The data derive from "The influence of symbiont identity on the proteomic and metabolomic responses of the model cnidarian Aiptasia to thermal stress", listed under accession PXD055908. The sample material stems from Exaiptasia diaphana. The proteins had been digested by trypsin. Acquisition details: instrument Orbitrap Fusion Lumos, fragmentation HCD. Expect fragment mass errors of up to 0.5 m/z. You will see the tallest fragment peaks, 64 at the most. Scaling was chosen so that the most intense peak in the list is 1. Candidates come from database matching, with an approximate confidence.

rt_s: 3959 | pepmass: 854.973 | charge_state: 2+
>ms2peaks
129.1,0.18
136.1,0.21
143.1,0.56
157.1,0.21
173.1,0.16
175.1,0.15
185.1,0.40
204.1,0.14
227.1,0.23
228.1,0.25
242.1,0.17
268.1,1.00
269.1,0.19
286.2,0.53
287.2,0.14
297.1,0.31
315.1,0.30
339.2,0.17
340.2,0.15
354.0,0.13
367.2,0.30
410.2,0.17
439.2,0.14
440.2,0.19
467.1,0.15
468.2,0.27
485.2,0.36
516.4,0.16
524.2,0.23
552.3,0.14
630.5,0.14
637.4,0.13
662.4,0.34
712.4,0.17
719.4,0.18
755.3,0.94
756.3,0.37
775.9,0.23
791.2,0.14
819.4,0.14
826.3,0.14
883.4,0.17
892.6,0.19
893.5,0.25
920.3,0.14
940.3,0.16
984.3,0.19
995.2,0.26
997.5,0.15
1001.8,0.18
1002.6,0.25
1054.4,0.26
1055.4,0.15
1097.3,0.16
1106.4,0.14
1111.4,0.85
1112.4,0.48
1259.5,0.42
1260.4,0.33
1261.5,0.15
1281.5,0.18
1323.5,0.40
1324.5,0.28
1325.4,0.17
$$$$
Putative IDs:
- [Carbamidomethyl]-LGSLGIGGGGGAPGGGGLLGK [uncertain]
Peaks accounted for: 143.1 a1, 204.1 y2, 228.1 b2, 297.1 b3-H2O, 315.1 b3, 410.2 b4-H2O, 467.1 b5-H2O, 485.2 b5, 712.4 b8, 755.3 y9, 756.3 y9 iso1, 826.3 y10 or b10, 883.4 y11 or b11, 940.3 y12, 997.5 y13, 1054.4 y14, 1055.4 y14 iso1, 1111.4 y15, 1112.4 y15 iso1, 1281.5 y17